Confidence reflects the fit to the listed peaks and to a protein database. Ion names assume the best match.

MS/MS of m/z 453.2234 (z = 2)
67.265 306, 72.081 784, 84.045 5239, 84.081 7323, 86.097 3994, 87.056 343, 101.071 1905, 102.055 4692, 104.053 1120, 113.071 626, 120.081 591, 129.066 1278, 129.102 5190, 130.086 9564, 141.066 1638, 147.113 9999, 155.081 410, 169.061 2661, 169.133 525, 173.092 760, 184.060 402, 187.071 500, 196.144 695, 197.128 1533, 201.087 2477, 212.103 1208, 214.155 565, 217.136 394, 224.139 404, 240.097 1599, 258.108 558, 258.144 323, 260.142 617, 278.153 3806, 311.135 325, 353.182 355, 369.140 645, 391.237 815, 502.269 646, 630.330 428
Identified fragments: 147.113 (y1 +K); 278.153 (y2 +M); 391.237 (y3 +I); 187.071 (b2 +EG); 258.108 (b3 +A); 129.102 (y1-H2O); 130.086 (y1-NH3); 260.142 (y2-H2O); 502.269 (y4-NH3); 630.330 (y5-H2O); 169.061 (b2-H2O); 240.097 (b3-H2O); 369.140 (b4-H2O); 102.055 (a1); 129.066 (internal GA); 173.092 (internal AE-CO); 201.087 (internal AE); 84.045 (Imm-E-H2O); 84.081 (Imm-K-NH3); 86.097 (Imm-L/I); 101.071 (Imm-Q); 104.053 (Imm-M)
Interpretation: EGAEQIMK (almost certain, 99%)
Molecular formula: C37H64N10O14S | Calculated monoisotopic mass: 904.4324 Da | Precursor mass error: -0.2 ppm | Intensity explained: 85% | Bonds covered: 5 of 7 | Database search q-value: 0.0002 | Protein match: Transition state regulatory protein AbrB (abrB, A0A0B6AQJ0) | Protein positions: 77-84 | Taxon: Priestia megaterium | Observed mass: 904.432 Da | Order not fixed by the main ion series: E1-G2, E4-Q5

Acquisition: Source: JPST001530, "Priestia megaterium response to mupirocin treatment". Taxonomy: Priestia megaterium NBRC 15308 = ATCC 14581. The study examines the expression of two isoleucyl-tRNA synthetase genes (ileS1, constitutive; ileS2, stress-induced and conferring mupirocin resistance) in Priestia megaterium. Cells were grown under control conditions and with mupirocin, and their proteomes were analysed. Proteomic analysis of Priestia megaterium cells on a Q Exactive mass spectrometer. Conditions of this sample: strain: NBRC 15308 (ATCC 14581). Protein cleavage by trypsin. Mass spectrometer used: Q Exactive.